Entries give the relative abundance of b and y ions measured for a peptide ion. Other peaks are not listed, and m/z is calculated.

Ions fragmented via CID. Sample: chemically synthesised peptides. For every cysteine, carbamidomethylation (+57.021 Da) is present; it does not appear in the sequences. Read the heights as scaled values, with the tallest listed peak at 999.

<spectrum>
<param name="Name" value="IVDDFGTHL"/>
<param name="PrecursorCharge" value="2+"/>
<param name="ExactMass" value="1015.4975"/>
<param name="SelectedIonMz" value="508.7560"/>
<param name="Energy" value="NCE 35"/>
<mass>213.160 214.119 269.161 287.653 328.187 345.166 370.208 402.680 427.230 443.209 443.214 452.214 574.298 590.282 647.304 689.325 748.351 804.352 885.410 903.421</mass>
<rel>232 24 16 1 41 1 13 2 98 125 125 19 85 38 6 71 7 999 13 63</rel>
<assignment>"b2" "y4++" "y2" "y5++" "b3" "y6++" "y3" "y7++" "y4" "b8++" "b4" "y8++" "y5" "b5" "b6" "y6" "b7" "y7" "b8" "y8"</assignment>
</spectrum>

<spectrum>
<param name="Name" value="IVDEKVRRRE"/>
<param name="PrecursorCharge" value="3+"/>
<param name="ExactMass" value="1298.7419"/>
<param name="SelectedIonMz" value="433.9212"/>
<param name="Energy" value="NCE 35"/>
<mass>148.060 213.160 230.635 293.166 304.162 328.187 342.700 422.267 457.229 460.263 486.789 544.302 576.852 585.324 593.836 616.364 684.393 840.494 843.527</mass>
<rel>93 102 10 7 28 93 19 746 20 22 307 999 293 330 551 17 6 6 19</rel>
<assignment>"y1" "b2" "y3++" "b5++" "y2" "b3" "b6++" "y6++" "b4" "y3" "y7++" "y8++" "b9++" "b5" "y9++" "y4" "b6" "b7" "y6"</assignment>
</spectrum>

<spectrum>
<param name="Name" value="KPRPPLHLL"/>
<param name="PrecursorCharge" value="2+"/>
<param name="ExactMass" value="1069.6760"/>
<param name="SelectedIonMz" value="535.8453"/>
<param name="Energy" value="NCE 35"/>
<mass>226.155 240.158 245.186 248.168 288.684 345.221 345.227 382.245 382.256 413.756 423.271 470.298 471.798 479.309 495.329 576.362 592.382 689.434 689.446 826.505 845.536 939.589 942.588</mass>
<rel>8 2 28 1 1 2 2 64 64 450 7 999 89 132 10 3 1 131 131 65 20 3 43</rel>
<assignment>"b2" "b4++" "y2" "y4++" "b5++" "y6++" "b6++" "y3" "b3" "b7++" "y7++" "b8++" "y8++" "b4" "y4" "b5" "y5" "y6" "b6" "b7" "y7" "b8" "y8"</assignment>
</spectrum>

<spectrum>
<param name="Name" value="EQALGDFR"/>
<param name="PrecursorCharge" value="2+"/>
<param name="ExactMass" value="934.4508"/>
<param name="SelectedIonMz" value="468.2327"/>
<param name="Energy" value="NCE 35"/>
<mass>175.119 258.108 304.164 322.187 329.146 339.682 403.711 437.214 442.230 494.236 499.251 607.320 614.278 678.357 761.346 806.416</mass>
<rel>25 25 3 247 12 26 2 98 22 999 4 150 65 176 1 1</rel>
<assignment>"y1" "b2" "y5++" "y2" "b3" "y6++" "y7++" "y3" "b4" "y4" "b5" "y5" "b6" "y6" "b7" "y7"</assignment>
</spectrum>

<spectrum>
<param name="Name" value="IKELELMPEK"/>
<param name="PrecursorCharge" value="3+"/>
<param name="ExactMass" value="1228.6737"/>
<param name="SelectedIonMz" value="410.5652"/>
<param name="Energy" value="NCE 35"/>
<mass>138.581 147.113 186.118 187.108 242.186 242.660 252.628 276.155 307.181 309.170 363.723 371.229 373.208 429.244 430.233 477.770 484.313 494.755 504.249 542.291 558.802 613.356 617.333 726.440 746.375 857.480 859.459 988.502</mass>
<rel>3 43 13 74 28 28 66 20 138 98 162 29 999 173 25 8 32 18 280 37 140 163 196 182 10 30 2 1</rel>
<assignment>"y2++" "y1" "b3++" "y3++" "b2" "b4++" "y4++" "y2" "b5++" "y5++" "b6++" "b3" "y3" "b7++" "y7++" "b8++" "b4" "y8++" "y4" "b9++" "y9++" "b5" "y5" "b6" "y6" "b7" "y7" "y8"</assignment>
</spectrum>

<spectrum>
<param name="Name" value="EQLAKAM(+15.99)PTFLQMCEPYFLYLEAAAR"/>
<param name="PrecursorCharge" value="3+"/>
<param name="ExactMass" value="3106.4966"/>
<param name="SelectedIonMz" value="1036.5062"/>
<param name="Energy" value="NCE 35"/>
<mass>317.193 371.193 388.230 397.214 442.230 443.229 517.273 527.290 567.287 570.325 630.357 641.362 657.348 687.858 721.869 753.378 788.397 793.420 801.885 833.393 867.405 885.450 897.915 906.504 931.434 946.441 986.498 987.976 1027.973 1053.573 1061.510 1101.507 1133.566 1158.049 1216.636 1234.078 1246.650 1269.597 1313.689 1333.644 1369.163 1374.709 1425.705 1442.731 1489.734 1505.749 1602.762 1665.780 1733.803 1794.822 1861.861 1974.945</mass>
<rel>39 12 88 14 33 19 101 32 18 29 162 63 164 35 75 92 231 371 86 97 170 71 389 274 67 422 99 124 165 182 54 95 113 79 88 113 108 58 999 46 58 78 93 233 29 42 235 39 67 62 30 5</rel>
<assignment>"y3" "b3" "y4" "y7++" "b4" "b8++" "y5" "y9++" "b10++" "b5" "y6" "b6" "y11++" "b12++" "y12++" "b13++" "b7" "y7" "y13++" "b14++" "y14++" "b8" "b15++" "y8" "y15++" "b16++" "b9" "y16++" "b17++" "y9" "y17++" "b18++" "b10" "b19++" "y10" "y20++" "b11" "y21++" "y11" "y22++" "y23++" "b12" "y24++" "y12" "y25++" "b13" "y13" "b14" "y14" "b15" "y15" "y16"</assignment>
</spectrum>